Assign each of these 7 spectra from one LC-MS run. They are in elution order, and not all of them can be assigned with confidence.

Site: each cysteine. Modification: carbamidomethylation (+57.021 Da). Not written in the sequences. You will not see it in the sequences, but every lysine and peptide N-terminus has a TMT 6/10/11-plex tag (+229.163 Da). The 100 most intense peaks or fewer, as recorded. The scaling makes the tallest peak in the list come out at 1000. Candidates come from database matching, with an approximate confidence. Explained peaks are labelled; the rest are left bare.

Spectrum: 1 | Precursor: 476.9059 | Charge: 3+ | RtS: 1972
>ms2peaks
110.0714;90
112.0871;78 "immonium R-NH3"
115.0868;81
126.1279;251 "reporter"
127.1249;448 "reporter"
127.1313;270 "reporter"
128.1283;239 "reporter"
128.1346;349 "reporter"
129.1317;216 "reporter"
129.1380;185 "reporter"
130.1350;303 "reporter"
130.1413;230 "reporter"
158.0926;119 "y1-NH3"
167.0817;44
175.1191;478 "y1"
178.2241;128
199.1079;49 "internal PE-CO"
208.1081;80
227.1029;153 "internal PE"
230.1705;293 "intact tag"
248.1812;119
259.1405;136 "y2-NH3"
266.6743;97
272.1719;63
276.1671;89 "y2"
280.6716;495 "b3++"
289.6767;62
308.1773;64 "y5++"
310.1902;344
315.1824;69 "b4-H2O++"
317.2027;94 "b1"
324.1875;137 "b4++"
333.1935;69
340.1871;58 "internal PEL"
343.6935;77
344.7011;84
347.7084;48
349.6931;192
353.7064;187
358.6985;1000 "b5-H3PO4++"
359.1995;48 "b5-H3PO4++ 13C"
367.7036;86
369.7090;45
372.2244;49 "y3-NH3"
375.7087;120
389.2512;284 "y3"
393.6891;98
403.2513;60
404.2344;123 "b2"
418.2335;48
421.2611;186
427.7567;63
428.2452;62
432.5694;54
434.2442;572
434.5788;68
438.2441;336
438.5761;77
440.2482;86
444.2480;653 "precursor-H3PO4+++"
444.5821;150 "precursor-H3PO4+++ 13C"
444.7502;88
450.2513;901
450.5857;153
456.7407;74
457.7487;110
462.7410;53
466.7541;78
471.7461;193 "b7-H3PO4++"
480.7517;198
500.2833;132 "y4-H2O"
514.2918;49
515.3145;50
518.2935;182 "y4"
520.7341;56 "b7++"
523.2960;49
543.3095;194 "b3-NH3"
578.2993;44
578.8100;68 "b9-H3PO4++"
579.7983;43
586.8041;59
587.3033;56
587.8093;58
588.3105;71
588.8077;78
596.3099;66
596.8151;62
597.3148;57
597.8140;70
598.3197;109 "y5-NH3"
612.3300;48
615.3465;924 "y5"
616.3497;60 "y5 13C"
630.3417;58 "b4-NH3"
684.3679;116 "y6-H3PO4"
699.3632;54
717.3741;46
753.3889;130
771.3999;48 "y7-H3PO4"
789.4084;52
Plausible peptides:
1. SSRSS[+79.9663]PELTR, almost certain

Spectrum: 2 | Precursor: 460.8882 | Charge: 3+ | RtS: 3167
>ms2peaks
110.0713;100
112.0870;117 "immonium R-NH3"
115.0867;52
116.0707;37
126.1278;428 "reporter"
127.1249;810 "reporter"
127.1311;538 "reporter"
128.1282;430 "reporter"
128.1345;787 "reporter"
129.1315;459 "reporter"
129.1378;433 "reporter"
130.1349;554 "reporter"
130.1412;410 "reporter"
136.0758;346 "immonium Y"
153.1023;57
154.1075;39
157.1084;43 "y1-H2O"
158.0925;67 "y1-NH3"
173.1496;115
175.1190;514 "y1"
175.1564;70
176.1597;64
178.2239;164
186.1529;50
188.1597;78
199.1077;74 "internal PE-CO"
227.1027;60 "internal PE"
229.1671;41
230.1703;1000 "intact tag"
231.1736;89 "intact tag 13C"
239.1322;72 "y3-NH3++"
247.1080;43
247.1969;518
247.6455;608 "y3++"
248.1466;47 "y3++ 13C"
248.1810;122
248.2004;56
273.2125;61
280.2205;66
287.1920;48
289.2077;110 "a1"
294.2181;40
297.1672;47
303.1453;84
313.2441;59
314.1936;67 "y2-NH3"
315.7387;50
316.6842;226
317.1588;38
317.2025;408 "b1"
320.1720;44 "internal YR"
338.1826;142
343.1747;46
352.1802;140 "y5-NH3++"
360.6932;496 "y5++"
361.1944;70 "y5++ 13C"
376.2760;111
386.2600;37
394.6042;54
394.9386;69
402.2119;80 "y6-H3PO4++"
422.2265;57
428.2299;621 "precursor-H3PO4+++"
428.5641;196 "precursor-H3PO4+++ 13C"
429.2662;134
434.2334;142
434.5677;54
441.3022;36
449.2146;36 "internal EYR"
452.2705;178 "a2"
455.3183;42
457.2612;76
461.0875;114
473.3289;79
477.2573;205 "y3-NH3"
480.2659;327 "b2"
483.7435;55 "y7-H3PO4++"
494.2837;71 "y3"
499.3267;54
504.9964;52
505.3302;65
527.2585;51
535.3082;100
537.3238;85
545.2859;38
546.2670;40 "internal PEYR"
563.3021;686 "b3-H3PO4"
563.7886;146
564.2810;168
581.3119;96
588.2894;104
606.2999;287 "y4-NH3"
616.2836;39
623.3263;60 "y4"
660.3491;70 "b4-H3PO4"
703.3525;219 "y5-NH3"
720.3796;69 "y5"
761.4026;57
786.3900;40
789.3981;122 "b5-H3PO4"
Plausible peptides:
1. SYT[+79.9663]PEYRR, almost certain

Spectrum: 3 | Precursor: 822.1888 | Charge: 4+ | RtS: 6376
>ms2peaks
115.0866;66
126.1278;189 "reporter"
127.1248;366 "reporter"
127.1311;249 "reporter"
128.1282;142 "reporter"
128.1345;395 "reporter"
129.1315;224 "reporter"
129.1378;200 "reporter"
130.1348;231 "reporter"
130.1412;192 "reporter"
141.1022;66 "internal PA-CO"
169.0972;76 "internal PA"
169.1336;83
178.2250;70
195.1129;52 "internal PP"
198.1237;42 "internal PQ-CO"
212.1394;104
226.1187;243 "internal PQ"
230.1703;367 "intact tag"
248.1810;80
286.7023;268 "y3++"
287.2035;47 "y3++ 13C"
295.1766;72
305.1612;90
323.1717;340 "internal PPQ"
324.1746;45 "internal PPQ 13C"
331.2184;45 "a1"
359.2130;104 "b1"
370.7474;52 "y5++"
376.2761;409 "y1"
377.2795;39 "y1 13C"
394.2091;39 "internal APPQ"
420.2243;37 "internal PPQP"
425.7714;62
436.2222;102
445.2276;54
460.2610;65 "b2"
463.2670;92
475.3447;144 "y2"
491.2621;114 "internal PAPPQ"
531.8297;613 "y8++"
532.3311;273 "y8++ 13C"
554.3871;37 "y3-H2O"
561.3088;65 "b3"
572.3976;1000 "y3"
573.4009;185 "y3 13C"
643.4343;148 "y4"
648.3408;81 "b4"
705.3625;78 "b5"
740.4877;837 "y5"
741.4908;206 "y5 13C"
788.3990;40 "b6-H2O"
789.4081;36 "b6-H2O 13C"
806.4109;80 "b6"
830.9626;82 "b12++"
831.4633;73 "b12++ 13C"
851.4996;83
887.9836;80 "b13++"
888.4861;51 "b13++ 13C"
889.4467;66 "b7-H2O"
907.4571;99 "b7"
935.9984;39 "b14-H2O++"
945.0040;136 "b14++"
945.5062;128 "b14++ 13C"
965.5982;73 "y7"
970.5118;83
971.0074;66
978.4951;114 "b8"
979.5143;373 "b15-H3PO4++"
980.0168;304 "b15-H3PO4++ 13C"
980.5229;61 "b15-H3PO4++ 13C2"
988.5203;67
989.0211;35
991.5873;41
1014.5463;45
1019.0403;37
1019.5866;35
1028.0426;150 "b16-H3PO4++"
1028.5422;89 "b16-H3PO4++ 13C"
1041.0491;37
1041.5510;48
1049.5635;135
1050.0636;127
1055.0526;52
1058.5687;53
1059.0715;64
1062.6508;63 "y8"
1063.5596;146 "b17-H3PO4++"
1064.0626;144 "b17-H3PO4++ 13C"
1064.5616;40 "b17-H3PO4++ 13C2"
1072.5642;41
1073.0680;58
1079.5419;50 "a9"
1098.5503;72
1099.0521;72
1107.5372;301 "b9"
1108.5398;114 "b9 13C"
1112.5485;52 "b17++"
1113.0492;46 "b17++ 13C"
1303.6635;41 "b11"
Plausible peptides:
1. ETTSGTTAEPVKNNS[+79.9663]PAPPQPAPVK, almost certain

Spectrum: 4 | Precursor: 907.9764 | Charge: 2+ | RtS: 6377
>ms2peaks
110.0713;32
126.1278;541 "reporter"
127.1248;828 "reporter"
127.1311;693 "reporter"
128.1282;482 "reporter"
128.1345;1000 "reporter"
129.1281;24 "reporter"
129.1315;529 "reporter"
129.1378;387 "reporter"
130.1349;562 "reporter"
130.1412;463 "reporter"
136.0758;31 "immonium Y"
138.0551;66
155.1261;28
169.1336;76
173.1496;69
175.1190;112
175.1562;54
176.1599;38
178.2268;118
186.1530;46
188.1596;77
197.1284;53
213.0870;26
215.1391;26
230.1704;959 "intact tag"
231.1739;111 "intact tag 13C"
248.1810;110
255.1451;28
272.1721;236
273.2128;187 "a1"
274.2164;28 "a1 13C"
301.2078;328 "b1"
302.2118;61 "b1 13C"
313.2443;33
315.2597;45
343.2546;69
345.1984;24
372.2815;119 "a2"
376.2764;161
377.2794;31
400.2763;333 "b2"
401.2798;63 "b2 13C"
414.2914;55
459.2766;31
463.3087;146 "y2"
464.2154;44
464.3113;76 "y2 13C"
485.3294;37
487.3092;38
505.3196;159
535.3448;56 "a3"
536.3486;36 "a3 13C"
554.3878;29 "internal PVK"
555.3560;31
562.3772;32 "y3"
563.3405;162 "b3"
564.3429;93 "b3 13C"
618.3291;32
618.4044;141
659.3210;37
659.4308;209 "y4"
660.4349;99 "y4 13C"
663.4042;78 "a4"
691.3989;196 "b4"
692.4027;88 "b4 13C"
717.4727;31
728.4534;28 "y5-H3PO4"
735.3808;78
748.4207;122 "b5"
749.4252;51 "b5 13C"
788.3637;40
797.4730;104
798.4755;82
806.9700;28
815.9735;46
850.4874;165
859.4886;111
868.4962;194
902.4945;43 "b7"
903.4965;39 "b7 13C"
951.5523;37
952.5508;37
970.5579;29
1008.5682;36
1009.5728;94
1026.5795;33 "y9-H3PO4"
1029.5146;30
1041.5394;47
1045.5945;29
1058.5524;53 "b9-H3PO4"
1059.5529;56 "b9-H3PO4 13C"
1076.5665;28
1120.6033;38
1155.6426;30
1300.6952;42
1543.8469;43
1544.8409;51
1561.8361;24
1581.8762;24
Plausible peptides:
1. AVYQGPGSS[+79.9663]PVKS, highly likely
2. AVYQGPGS[+79.9663]SPVKS, less likely

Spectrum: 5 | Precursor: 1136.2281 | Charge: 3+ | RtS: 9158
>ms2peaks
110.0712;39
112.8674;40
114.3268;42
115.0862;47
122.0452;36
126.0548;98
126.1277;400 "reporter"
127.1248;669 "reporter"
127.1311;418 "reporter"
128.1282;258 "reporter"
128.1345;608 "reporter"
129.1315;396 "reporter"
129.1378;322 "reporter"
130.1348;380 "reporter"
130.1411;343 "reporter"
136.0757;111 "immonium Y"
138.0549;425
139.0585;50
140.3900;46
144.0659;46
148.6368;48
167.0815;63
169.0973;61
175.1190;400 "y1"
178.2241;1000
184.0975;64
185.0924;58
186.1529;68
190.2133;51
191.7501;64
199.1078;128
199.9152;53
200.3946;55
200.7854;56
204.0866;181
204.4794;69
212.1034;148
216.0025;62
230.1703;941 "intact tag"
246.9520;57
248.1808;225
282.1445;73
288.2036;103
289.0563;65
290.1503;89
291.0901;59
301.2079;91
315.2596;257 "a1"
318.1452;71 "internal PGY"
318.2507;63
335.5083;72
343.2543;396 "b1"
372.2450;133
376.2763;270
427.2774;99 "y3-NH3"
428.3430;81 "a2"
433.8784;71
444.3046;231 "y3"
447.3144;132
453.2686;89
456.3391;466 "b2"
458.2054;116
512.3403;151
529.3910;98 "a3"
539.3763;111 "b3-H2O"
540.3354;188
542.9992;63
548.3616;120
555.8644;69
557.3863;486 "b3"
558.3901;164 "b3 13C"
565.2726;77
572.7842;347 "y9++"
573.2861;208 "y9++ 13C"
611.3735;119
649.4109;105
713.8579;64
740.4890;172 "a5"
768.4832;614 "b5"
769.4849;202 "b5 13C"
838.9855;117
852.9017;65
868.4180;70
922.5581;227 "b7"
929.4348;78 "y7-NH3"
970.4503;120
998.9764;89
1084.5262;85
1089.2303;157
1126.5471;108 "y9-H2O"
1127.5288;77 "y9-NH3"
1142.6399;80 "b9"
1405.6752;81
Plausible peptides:
1. LLTPNPGYGTQVGTSPAPTT[+79.9663]PTEEEDLRR, less likely
2. LLTPNPGYGTQVGTS[+79.9663]PAPTTPTEEEDLRR, less likely
3. LLTPNPGYGT[+79.9663]QVGTSPAPTTPTEEEDLRR, less likely
4. LLTPNPGYGTQVGTSPAPT[+79.9663]TPTEEEDLRR, less likely

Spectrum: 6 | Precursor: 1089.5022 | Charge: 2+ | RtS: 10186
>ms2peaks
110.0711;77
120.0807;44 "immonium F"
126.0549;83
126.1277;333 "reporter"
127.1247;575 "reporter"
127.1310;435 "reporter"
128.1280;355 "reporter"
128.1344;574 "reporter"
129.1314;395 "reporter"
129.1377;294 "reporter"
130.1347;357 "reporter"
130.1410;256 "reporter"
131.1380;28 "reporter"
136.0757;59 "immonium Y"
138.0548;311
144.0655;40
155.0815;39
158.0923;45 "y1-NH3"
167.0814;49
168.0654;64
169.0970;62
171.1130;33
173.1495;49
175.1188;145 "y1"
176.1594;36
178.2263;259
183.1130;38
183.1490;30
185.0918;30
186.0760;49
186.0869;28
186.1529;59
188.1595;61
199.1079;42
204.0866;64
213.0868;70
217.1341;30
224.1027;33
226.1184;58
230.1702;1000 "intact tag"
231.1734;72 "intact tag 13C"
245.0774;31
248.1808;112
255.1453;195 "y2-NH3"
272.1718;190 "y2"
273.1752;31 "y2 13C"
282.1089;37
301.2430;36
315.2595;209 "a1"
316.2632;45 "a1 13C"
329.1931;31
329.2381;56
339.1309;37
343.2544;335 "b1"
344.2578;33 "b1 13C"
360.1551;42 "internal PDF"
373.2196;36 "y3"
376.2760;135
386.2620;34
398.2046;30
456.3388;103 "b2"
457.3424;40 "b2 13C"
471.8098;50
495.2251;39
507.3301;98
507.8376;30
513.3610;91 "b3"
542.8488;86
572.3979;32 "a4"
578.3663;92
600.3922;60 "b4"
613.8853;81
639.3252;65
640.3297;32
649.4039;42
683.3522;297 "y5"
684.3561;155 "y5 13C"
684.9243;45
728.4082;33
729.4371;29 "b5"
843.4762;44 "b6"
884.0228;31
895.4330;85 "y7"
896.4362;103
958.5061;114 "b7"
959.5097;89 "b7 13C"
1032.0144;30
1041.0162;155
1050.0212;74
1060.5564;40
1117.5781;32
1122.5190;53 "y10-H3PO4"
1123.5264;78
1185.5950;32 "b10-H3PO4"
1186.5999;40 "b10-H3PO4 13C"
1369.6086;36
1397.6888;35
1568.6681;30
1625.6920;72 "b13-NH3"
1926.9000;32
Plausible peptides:
1. LLGSENDTGS[+79.9663]PDFYTPR, highly likely
2. LLGSENDT[+79.9663]GSPDFYTPR, less likely

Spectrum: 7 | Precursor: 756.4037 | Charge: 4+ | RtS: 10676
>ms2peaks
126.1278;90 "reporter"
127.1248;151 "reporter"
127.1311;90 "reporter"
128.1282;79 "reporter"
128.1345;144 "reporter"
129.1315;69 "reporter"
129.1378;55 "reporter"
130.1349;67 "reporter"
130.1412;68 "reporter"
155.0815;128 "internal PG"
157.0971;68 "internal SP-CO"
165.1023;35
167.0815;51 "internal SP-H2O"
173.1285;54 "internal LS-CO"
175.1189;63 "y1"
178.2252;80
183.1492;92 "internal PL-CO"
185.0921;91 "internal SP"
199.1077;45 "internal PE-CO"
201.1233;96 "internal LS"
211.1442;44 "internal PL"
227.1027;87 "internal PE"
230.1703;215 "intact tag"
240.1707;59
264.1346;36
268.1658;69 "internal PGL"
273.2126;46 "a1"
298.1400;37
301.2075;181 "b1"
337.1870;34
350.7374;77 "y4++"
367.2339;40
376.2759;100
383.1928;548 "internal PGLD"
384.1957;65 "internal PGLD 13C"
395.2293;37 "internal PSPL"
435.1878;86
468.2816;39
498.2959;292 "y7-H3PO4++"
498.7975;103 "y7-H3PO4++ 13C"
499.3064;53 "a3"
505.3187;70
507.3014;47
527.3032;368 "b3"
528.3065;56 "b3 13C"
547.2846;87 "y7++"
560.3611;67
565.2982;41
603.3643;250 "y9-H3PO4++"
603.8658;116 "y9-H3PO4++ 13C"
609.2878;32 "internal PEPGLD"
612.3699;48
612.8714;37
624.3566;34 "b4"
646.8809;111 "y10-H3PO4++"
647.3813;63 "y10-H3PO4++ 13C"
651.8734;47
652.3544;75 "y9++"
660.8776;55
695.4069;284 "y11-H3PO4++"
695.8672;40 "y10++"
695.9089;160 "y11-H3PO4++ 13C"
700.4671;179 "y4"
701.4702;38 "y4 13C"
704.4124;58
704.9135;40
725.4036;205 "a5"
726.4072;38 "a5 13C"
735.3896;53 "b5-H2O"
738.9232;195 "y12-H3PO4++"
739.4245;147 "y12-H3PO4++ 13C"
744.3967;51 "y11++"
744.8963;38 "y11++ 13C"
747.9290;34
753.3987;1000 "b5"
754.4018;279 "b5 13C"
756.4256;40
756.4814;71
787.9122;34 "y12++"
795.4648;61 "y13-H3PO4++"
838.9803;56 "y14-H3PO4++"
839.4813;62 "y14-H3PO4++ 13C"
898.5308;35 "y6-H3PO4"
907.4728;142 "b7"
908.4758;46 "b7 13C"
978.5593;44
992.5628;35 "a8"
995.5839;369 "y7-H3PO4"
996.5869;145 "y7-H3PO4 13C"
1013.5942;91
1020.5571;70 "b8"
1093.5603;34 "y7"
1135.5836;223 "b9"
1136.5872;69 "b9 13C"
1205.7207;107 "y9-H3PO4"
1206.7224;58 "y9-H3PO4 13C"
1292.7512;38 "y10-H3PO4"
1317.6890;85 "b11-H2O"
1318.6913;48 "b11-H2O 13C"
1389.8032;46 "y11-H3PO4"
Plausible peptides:
1. APEPEPGLDLSLSPSPLPES[+79.9663]PKAR, almost certain

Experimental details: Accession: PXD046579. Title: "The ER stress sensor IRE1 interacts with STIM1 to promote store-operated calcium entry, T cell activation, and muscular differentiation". Biological source: Mus musculus. Conditions of this sample: strain: mouse embryonic fibroblasts; material: cells; medium: 25 mM glucose medium; extract: Fe-NTA phosphopeptide enrichment; mixed genotypes: IRE1 knockout and IRE1 knockout with IRE1-HA re-expression. Protease: trypsin. These are HCD spectra acquired on Orbitrap Fusion Lumos.